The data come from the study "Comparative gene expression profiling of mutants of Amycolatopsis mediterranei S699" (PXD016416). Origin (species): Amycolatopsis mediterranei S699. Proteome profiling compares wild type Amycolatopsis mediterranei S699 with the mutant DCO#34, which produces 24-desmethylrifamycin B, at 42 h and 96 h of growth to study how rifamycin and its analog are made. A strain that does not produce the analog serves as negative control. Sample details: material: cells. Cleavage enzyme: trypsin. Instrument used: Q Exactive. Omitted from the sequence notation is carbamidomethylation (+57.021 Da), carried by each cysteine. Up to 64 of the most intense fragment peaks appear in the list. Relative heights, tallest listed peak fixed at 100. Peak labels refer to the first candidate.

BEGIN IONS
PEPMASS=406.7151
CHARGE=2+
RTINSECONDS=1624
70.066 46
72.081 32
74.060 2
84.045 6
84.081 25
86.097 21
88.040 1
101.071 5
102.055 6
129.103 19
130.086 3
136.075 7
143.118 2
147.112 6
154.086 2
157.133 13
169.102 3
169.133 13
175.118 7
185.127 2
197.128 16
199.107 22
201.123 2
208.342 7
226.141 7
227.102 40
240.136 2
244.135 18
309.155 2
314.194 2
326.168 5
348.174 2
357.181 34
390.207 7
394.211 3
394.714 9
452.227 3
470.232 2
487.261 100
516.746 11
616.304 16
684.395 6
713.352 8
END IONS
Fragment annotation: 175.118 y1 +R, 390.207 y4 +GAS, 487.261 y5 +P, 244.135 y5(2+), 616.304 y6 +E, 713.352 y7 +P, 357.181 y7(2+), 197.128 b2 +VP, 326.168 b3 +E, 470.232 y5-17, 348.174 y7-18(2+), 169.133 a2, 199.107 PE-28 internal, 227.102 PE internal, 70.066 immonium P, 72.081 immonium V, 84.045 immonium E-18, 102.055 immonium E
Proposed peptides: {"VPEPGASR": 0.98}
Elemental formula: C34H57N11O12 | Theoretical neutral mass: 811.4188 Da | Precursor error: -3.9 ppm | Protein: Two-component system response regulator (RAM_13340, A0A9R0U812) | Protein positions: 214-221